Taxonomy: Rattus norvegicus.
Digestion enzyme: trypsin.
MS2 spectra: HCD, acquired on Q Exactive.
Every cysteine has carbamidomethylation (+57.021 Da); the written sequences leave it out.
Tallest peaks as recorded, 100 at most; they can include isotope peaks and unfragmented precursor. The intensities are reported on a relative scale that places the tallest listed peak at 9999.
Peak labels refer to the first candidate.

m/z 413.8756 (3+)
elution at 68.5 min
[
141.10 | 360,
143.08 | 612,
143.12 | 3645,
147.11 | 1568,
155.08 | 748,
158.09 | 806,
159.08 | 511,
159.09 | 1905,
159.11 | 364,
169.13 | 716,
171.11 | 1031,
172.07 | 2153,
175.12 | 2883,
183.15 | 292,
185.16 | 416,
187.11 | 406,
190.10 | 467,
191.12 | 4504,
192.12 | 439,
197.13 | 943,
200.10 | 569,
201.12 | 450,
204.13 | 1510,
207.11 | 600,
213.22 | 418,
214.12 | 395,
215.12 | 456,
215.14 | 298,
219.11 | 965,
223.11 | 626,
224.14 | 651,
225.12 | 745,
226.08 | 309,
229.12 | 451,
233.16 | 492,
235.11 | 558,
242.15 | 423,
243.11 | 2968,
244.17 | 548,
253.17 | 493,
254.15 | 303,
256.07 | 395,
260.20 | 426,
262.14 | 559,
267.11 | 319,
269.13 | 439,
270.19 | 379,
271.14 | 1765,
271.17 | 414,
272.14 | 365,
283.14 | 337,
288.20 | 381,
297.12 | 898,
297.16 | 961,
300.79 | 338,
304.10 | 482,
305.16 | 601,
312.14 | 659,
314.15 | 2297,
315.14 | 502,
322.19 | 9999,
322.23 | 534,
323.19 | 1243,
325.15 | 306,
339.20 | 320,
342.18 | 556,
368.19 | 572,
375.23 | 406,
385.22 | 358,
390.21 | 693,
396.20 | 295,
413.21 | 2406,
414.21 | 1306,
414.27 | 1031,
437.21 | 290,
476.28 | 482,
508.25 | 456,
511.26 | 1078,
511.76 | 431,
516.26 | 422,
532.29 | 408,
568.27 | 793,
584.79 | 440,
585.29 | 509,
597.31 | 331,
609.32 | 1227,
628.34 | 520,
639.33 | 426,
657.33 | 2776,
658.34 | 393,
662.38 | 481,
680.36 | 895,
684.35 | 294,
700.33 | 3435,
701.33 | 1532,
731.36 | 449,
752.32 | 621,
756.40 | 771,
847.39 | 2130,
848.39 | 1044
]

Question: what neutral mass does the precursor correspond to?
1238.605 Da, found by subtracting 1.00728 from the m/z and multiplying the difference by 3.

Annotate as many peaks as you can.
175.12 is y1 +R, 322.19 is y2 +F, 437.21 is y3 +D, 508.25 is y4 +A, 752.32 is y6 +DE, 511.26 is y8++ +LR, 584.79 is y9++ +F, 219.11 is b2 +AF, 158.09 is y1-NH3, 305.16 is y2-NH3, 191.12 is a2, 385.22 is internal-LRD, 532.29 is internal-FLRD, 192.12 is a2 isotope, 323.19 is y2 isotope, 511.76 is y8++ isotope, 585.29 is y9++ isotope

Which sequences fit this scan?
AFLRDEADFR, 99%

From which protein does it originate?
Integrin alpha-IIb (Itga2b, A0A8I6GGN2), residues 580 to 589; it is shared, with other genes numbering 1.